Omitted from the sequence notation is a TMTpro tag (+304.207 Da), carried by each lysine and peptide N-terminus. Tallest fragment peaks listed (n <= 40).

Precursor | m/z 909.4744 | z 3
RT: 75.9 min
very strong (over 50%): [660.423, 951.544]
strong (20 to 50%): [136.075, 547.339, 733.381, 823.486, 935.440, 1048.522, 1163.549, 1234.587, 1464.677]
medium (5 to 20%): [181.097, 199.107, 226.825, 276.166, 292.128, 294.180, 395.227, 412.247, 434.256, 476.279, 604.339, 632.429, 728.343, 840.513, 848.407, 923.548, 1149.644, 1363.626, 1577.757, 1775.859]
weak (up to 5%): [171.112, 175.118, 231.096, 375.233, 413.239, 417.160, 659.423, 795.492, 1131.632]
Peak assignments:
immonium Y: 136.075
int. PT-CO: 171.112
y1+: 175.118
int. PT-H2O: 181.097
int. PT: 199.107
int. TE: 231.096
y2+: 276.166
int. YQ: 292.128
y3+: 375.233
int. PTLT: 413.239
int. TEAD: 417.160
b1+: 434.256
y4+: 476.279
b2+: 547.339
y5+: 604.339
a3+: 632.429
b3+: 660.423
y6+: 733.381
a4+: 795.492
b4+: 823.486
y7+: 848.407
a5+: 923.548
y8+: 935.440
b5+: 951.544
y9+: 1048.522
b7-H2O+: 1131.632
b7+: 1149.644
y10+: 1163.549
y11+: 1234.587
y12+: 1363.626
y13+: 1464.677
y14+: 1577.757
y16+: 1775.859
Potential peptides:
- ELIYQPTLTEADLSDEQTVTR (prob. 99%)
Mods: only the fixed ones | Chemical formula: C112[13C]7H193N27[15N]2O43 | Calculated monoisotopic mass: 2725.3983 Da | Mass error: +1.1 ppm | Share of listed intensity explained: 91%

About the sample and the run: Proteolytic enzyme: trypsin. Measurements were performed with Orbitrap Fusion Lumos as the instrument.